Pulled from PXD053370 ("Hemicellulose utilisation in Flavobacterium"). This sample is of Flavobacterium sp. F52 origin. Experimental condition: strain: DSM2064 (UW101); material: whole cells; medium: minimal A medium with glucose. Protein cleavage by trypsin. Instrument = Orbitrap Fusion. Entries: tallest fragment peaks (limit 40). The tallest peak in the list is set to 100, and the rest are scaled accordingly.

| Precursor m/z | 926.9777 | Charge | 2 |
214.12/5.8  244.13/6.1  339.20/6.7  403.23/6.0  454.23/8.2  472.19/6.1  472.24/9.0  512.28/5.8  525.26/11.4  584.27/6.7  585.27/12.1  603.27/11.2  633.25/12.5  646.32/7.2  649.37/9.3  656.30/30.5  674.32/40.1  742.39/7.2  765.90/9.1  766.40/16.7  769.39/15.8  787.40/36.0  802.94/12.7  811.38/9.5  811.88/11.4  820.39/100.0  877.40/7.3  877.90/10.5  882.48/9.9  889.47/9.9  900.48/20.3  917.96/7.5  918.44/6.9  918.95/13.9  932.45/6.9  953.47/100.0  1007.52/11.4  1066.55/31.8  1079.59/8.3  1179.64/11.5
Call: AATIDMAIIPM[Oxidation]LAGSSFK
P(correct): 90%
Molecular formula: C82H137N19O25S2; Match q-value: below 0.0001; Observed mass: 1851.941 Da; Residues the ladder does not order: A1-T3, I4-D5, P10-A13, G14-K18
Ion assignments: 953.47 [y9] | 674.32 [b7] | 787.40 [b8] | 1066.55 [y10] | 656.30 [b7-H2O] | 900.48 [b9] | 769.39 [b8-H2O] | 585.27 [b6-H2O] | 1179.64 [y11] | 525.26 [y5] | 603.27 [b6] | 889.47 [y9-CH4SO] | 882.48 [b9-H2O] | 472.24 [b5] | 454.23 [b5-H2O] | 917.96 [precursor-H2O²⁺] | 646.32 [a7] | 339.20 [b4-H2O] | 244.13 [b3]
Apparently also in the isolation window: VNPDGTFDPNFFVDLR, charge 2, m/z 926.94; its peaks: 403.23 [y3] | 584.27 [b6] | 649.37 [y5] | 1007.52 [y8]